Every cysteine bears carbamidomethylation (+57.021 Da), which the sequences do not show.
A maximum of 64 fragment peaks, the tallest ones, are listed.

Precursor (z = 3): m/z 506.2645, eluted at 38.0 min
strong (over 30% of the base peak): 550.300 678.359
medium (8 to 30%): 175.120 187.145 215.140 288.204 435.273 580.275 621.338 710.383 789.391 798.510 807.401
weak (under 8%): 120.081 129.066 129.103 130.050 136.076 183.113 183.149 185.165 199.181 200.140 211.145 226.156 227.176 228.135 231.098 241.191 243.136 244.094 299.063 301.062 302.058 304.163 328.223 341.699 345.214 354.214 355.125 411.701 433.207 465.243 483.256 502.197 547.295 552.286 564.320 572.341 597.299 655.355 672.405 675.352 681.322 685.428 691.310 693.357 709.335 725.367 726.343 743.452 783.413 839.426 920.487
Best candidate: PKQENLEGADFLR
Confidence in the match: 0.98
PTMs: none
Monoisotopic mass: 1515.7682 Da
Precursor mass error: +2.3 ppm
Intensity explained: 72%
Bonds covered: 11 of 12
Order taken from the database: P1-K2
Fragment annotation: immonium F (120.081) | int GA (129.066) | y1 (175.120) | int NL-28 (200.140) | int LE-28 (215.140) | b2 (226.156) | int NL (228.135) | int LE (243.136) | int EN (244.094) | y2 (288.204) | b3 (354.214) | b7-17^2 (411.701) | y3 (435.273) | b4-18 (465.243) | b4 (483.256) | y4 (550.300) | b5-17 (580.275) | b5 (597.299) | y5 (621.338) | y6 (678.359) | b6-17 (693.357) | b6 (710.383) | y7-18 (789.391) | y7 (807.401) | b7 (839.426) | y8 (920.487)

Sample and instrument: Sample origin: Homo sapiens. Digestion enzyme: trypsin. These are HCD spectra.